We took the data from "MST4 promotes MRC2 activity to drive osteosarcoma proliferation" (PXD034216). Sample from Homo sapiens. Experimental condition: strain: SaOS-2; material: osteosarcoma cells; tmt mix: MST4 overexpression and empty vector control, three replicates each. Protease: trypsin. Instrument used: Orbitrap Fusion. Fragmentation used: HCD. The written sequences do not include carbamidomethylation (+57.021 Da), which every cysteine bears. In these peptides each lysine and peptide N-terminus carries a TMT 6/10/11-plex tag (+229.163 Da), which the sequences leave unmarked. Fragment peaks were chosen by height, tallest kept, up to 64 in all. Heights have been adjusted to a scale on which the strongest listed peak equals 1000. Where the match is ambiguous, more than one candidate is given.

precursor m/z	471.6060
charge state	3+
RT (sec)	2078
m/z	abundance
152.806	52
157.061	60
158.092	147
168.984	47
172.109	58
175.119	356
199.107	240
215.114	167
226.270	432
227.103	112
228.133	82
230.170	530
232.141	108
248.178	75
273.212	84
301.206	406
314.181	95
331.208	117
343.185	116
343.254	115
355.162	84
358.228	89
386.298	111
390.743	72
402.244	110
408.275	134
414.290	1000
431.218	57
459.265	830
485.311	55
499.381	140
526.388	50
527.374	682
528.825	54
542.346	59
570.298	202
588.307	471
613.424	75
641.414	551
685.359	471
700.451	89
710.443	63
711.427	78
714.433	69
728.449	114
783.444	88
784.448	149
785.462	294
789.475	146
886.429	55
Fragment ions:
175.119 → y1 +R
232.141 → y2 +G
331.208 → y3 +V
402.244 → y4 +A
459.265 → y5 +G
588.307 → y6 +E
685.359 → y7 +P
343.185 → y7(2+)
886.429 → y9 +NS
301.206 → b1 +A
414.290 → b2 +L
527.374 → b3 +I
641.414 → b4 +N
728.449 → b5 +S
158.092 → y1-NH3
215.114 → y2-NH3
314.181 → y3-NH3
570.298 → y6-H2O
710.443 → b5-H2O
711.427 → b5-NH3
273.212 → a1
386.298 → a2
499.381 → a3
613.424 → a4
700.451 → a5
199.107 → PE-CO internal
227.103 → PE internal
228.133 → IN internal
355.162 → PEGA internal
230.170 → intact tag
Best candidate: ALINSPEGAVGR
Chance of being right: 0.99
Elemental formula: C58[13C]4H106N17[15N]O19
Calculated mass: 1411.7986 Da
Precursor error: -1.7 ppm
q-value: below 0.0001
Observed mass: 1411.796 Da